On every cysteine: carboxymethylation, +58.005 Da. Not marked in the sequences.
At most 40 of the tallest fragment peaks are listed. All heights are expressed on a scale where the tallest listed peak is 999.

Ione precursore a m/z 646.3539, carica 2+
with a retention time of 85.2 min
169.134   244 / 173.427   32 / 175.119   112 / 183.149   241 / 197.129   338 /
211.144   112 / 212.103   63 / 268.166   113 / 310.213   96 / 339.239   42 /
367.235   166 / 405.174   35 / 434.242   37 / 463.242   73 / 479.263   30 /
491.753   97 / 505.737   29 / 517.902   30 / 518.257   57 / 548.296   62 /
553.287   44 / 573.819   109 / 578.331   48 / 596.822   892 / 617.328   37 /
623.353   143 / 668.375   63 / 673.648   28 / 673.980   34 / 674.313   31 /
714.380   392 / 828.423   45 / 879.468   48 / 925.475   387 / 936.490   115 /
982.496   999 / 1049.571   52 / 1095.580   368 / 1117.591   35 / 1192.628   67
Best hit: VPIGPNPVLS[+27.9949]DR
Estimated confidence: highly likely
Monoisotopic mass: 1290.6932 Da; Cleavages seen: 10 of 11; Measured neutral mass: 1290.693 Da; Residues whose order the peaks leave open: S10-D11
Peak labels: y_1 at 175.12; y_3 at 405.17; y_4 at 518.26; y_5 at 617.33; y_6 at 714.38; y_7 at 828.42; y_8 at 925.48; y_8++ at 463.24; y_9 at 982.50; y_9++ at 491.75; y_10 at 1095.58; y_10++ at 548.30; y_11 at 1192.63; y_11++ at 596.82; b_2 at 197.13; b_3 at 310.21; b_4 at 367.24; b_6 at 578.33; b_11 at 1117.59; a_2 at 169.13; a_4 at 339.24; internal PI-CO at 183.15; internal PI at 211.14; internal PN at 212.10; internal PIG at 268.17; internal PIGPN at 479.26

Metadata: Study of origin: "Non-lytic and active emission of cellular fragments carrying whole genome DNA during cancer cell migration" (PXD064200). Taxonomy: Mus musculus. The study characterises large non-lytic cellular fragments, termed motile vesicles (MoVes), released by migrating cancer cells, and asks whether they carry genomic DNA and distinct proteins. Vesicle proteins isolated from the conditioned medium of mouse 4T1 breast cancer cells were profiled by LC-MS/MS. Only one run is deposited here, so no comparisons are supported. The sample was digested using trypsin. Instrument used: Orbitrap Fusion.